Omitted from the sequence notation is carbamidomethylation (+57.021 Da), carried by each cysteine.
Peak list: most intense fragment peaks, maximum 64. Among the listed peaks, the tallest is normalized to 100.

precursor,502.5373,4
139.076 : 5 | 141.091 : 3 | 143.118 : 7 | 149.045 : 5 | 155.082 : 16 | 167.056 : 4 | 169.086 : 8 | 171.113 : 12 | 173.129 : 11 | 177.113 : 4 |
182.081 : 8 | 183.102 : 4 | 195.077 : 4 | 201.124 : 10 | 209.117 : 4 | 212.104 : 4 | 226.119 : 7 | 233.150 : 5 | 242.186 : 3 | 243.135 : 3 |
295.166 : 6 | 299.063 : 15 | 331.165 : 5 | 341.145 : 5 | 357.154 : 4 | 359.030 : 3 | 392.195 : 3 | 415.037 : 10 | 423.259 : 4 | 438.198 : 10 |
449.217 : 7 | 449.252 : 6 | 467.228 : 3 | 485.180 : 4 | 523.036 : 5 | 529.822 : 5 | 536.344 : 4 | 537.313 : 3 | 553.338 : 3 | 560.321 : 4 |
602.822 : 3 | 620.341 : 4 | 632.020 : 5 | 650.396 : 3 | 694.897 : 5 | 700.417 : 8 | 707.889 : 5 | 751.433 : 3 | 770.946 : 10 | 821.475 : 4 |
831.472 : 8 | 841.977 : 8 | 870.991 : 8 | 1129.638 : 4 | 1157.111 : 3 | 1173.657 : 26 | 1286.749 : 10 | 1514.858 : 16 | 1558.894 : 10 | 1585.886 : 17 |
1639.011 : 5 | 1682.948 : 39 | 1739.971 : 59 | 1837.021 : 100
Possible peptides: {"IGPGPADLIDKVTGHLKLY": "99%"}
Modified residues: none | Molecular formula: C93H151N23O26 | Calculated monoisotopic mass: 2006.1201 Da | Intensity explained: 68% | Bond coverage: 15 of 18 | Observed mass: 2006.120 Da | Stretches of unproven order: K11-V12, T13-H15
Annotation:
143.118,a2
155.082,int(GP)
171.113,b2
173.129,int(VT-CO)
182.081,y1
201.124,int(VT)
212.104,int(GPG)
226.119,int(GPA)
242.186,int(LK)
295.166,y2
341.145,int(GPAD)
423.259,y3
438.198,int(PGPAD)
529.822,y9++
536.344,y4
632.020,y18+++
700.417,y12++
831.472,y7
841.977,y15++
1173.657,y10
1286.749,y11
1514.858,y13
1585.886,y14
1682.948,y15
1739.971,y16
1837.021,y17

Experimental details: Sample organism: Homo sapiens. Recorded for this sample: strain: Fibro-iPSC; material: cells; treatment: untreated; extract: MHC class I immunoprecipitation (W6/32). No protease step here; the peptides were measured undigested. MS/MS acquired on Q Exactive HF.